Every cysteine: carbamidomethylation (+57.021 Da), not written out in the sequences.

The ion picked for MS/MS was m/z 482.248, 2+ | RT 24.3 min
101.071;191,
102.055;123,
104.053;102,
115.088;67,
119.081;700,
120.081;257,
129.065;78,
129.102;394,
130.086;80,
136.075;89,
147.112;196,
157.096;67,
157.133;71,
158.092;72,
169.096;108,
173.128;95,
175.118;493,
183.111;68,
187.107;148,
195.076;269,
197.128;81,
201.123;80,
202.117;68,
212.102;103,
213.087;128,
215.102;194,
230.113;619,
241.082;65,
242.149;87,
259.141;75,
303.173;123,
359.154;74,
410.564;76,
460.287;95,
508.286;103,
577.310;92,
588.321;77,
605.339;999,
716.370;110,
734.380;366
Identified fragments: 175.118 = y1, 508.286 = y4, 605.339 = y5, 303.173 = y5^2, 734.380 = y6, 230.113 = b2, 359.154 = b3, 158.092 = y1-17, 716.370 = y6-18, 212.102 = b2-18, 213.087 = b2-17, 202.117 = a2, 169.096 = int(SV-18), 187.107 = int(SV), 101.071 = immonium Q, 102.055 = immonium E, 120.081 = immonium F
What it could be:
- TQEPFSVR | high
Modifications: none
Chemical formula: C42H66N12O14
Monoisotopic mass: 962.4821 Da
Share of listed intensity explained: 56%
From protein: mRNA-capping enzyme (RNGTT, O60942)

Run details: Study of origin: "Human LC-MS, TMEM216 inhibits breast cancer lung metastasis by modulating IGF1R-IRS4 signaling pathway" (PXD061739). Organism of origin: Homo sapiens. The sample: strain: 293FT; material: cells; genotype: Flag-TMEM216 expression; treatment: Flag pull-down, bait TMEM216; extract: anti-Flag affinity eluate, SDS-PAGE gel band. Proteolytic enzyme: trypsin. These are HCD spectra acquired on Q Exactive.